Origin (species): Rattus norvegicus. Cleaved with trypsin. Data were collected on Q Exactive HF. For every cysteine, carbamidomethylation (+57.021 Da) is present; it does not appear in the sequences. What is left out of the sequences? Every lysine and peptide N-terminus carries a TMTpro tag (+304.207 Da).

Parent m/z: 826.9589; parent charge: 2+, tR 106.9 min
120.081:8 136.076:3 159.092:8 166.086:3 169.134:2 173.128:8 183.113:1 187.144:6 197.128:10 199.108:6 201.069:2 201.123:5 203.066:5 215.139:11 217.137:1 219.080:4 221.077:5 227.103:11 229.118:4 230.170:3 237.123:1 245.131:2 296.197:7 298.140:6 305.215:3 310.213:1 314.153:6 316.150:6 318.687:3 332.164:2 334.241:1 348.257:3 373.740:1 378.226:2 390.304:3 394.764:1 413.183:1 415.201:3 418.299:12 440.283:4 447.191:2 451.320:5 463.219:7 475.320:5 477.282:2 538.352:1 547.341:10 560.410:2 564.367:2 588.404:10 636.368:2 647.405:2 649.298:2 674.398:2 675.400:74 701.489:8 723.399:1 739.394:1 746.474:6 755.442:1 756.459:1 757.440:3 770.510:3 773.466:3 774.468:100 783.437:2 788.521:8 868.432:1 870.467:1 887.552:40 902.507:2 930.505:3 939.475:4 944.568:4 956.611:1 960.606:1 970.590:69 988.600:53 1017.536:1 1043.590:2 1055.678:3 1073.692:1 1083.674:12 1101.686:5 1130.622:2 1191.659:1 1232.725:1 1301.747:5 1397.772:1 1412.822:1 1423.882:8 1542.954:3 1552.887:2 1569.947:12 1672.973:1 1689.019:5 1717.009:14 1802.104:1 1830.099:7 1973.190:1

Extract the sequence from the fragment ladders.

Precursor at m/z 826.9589 and 2+, hence neutral mass 1651.903 Da.

b series | from N-terminus | start H+ (1.007):
b1 418.299: +417.292 = L/I with the terminal +304.21
b2 547.341: +129.042 = E
b3 675.400: +128.059 = Q
b4 774.468: +99.068 = V
b5 887.552: +113.084 = L/I
b6 988.600: +101.048 = T
b7 1101.686: +113.086 = L/I
b8 1232.725: +131.039 = M
Subtract the last b ion from the whole peptide (MH+, less water): 402.17 = an open gap

What the steps support is LEQVLTLM[gap 402.17]; they leave the rest open. Leu and Ile weigh the same, so both are written L.

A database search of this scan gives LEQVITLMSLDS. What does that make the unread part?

SLDS weighs 402.175, for the gap of 402.17.
Whole peptide: calculated 1651.903 Da, measured 1651.903.

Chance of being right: 0.99
Peaks accounted for:
mz,ion
221.08,y2 +DS
418.30,b1 +L
547.34,b2 +E
675.40,b3 +Q
774.47,b4 +V
887.55,b5 +I
988.60,b6 +T
1101.69,b7 +L
1232.73,b8 +M
203.07,y2-18
316.15,y3-18
756.46,b4-18
757.44,b4-17
970.59,b6-18
1083.67,b7-18
1301.75,b9-18
390.30,a1
647.41,a3
746.47,a4
960.61,a6
1073.69,a7
173.13,internal-SL-28
183.11,internal-SL-18
187.14,internal-IT-28
197.13,internal-IT-18
201.07,internal-MS-18
201.12,internal-SL
215.14,internal-IT
217.14,internal-LM-28
219.08,internal-MS
229.12,internal-LD
245.13,internal-LM
314.15,internal-LMS-18
332.16,internal-LMS
447.19,internal-MSLD
305.22,whole tag